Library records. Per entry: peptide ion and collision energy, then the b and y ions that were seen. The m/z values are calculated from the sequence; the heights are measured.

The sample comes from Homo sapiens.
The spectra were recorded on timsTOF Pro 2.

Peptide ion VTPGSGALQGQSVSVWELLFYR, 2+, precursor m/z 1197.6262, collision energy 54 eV
338.182 73 y2
442.230 100 b5
485.251 52 y3
499.251 62 b6
570.288 50 b7
598.335 45 y4
683.372 72 b8
711.419 53 y5
811.431 19 b9
840.461 36 y6
868.452 51 b10
1026.541 22 y7
1083.543 83 b12
1182.611 78 b13
1212.641 20 y9
1368.712 45 b15
1398.742 50 y11
1583.822 18 y13

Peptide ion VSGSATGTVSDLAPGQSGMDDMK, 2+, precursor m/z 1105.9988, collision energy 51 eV
278.153 60 y2
402.198 51 b5
503.246 30 b6
508.207 39 y4
560.267 38 b7
639.248 22 y5
661.315 56 b8
696.269 30 y6
760.384 39 b9
783.301 100 y7
911.360 18 y8
962.443 29 b11
968.381 27 y9
1065.434 61 y10
1075.527 44 b12
1136.471 52 y11
1146.564 58 b13
1243.616 19 b14
1249.555 70 y12
1451.614 44 y14
1550.682 24 y15

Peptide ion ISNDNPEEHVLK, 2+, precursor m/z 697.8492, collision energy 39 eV
260.197 44 y2
315.166 83 b3
359.265 45 y3
430.193 59 b4
496.324 72 y4
544.236 54 b5
625.367 41 y5
641.289 38 b6
754.409 39 y6
851.462 92 y7
899.374 52 b8
965.505 41 y8
1036.433 43 b9
1080.532 42 y9
1135.501 100 b10
1194.575 49 y10
1248.585 30 b11
1281.607 35 y11

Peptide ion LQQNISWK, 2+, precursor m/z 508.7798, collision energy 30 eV
333.192 89 y2
420.224 100 y3
484.251 40 b4
533.308 87 y4
647.351 58 y5
775.410 75 y6
903.468 85 y7

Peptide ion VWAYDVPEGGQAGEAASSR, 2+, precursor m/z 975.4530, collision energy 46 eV
286.155 45 b2
357.192 67 b3
491.257 47 y5
520.255 36 b4
635.282 90 b5
677.321 53 y7
734.351 100 b6
876.417 48 y9
933.438 34 y10
960.446 85 b8
990.460 51 y11
1119.503 20 y12
1216.555 41 y13
1315.624 47 y14

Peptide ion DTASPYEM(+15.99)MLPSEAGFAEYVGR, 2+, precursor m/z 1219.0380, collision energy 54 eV
494.272 53 y4
623.315 43 y5
635.267 59 b6
694.352 100 y6
764.310 37 b7
898.442 43 y8
1042.386 26 b9
1155.470 36 b10
1185.553 7 y11
1282.606 45 y12

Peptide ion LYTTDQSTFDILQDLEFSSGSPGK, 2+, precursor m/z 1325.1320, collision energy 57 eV
445.241 100 y5
532.273 46 y6
594.277 49 b5
619.305 69 y7
766.373 86 y8
895.416 40 y9
1123.527 88 y11
1172.511 72 b10
1251.585 32 y12
1364.669 67 y13
1398.679 18 b12
1477.753 50 y14

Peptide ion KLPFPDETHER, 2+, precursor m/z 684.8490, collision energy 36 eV
671.311 32 y5
786.338 66 y6
883.390 81 y7
1030.459 51 y8
1127.512 100 y9

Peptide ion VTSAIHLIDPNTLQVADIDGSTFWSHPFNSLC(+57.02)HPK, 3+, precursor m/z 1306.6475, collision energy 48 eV
609.336 49 b6
631.841 100 b12 2+
722.420 26 b7
835.504 70 b8
879.414 39 y14 2+
950.531 31 b9
951.520 7 b18 2+
1236.594 65 y10

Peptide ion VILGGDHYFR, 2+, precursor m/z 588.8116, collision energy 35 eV
485.251 29 y3
622.310 41 y4
737.337 51 y5
794.358 55 y6
851.379 100 y7
964.464 40 y8
1077.548 42 y9